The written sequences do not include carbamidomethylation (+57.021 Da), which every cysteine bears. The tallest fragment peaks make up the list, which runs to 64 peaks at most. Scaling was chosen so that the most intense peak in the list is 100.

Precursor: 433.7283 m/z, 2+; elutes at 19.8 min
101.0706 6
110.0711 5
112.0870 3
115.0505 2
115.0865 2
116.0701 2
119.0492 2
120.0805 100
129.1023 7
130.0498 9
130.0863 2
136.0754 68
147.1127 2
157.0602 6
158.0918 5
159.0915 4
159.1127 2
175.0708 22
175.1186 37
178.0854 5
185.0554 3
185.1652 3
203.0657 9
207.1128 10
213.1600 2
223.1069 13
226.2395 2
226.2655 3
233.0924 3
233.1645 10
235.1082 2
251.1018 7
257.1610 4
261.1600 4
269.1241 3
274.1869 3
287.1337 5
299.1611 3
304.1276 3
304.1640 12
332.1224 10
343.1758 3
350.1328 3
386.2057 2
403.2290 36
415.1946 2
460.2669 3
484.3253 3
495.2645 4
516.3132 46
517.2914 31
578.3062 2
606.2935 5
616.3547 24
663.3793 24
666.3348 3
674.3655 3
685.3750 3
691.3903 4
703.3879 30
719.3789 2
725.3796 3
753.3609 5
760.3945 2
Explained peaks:
175.1186	y1
274.1869	y2
460.2669	y3
517.2914	y4
616.3547	y5
703.3879	y6
251.1018	b2
158.0918	y1-NH3
257.1610	y2-NH3
685.3750	y6-H2O
233.0924	b2-H2O
223.1069	a2
343.1758	internal VGW
112.0870	Imm-R-NH3
136.0754	Imm-Y
159.0915	Imm-W
Suggested sequence: YSVGWVR - confident
Modifications: none | Chemical formula: C41H59N11O10 | Intensity explained: 37% | Cleavages seen: 6 of 6 | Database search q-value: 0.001 | Order not fixed by the main ion series: none

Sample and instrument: The protease here was trypsin. The peptides were measured on Orbitrap Exploris 480.